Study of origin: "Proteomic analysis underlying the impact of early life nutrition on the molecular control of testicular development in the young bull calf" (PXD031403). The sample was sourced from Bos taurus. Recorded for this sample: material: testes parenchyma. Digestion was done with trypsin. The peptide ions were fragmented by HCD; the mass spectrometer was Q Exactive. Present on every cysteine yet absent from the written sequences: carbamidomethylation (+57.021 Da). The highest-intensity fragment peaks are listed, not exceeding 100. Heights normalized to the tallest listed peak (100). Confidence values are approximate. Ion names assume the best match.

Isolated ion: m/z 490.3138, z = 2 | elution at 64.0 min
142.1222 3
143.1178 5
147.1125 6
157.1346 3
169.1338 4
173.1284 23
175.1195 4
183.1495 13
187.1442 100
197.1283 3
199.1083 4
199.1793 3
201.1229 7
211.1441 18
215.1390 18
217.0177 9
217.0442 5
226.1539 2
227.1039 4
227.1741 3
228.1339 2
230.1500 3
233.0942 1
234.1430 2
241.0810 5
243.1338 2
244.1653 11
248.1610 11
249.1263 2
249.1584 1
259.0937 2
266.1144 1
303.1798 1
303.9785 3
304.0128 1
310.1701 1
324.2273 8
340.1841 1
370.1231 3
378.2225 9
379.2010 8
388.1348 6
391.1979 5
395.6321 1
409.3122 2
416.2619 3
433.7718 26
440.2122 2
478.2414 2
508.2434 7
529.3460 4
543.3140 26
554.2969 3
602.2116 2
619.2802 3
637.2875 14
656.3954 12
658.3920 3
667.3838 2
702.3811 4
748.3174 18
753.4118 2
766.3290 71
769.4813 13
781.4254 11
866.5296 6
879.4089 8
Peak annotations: 147.1125: y1 +K; 244.1653: y2 +P; 543.3140: y5 +PTT; 656.3954: y6 +I; 769.4813: y7 +L; 866.5296: y8 +P; 433.7718: y8^2; 211.1441: b2 +IP; 324.2273: b3 +L; 226.1539: y2-H2O; 183.1495: a2
Top candidate: IPLIPTTPK (0.99)
PTMs: none
Chemical formula: C47H82N10O12
Theoretical neutral mass: 978.6114 Da
Precursor error: +1.7 ppm
Cleavages seen: 6 of 8
Protein: Monoacylglycerol lipase ABHD6 (ABHD6, Q1LZ86)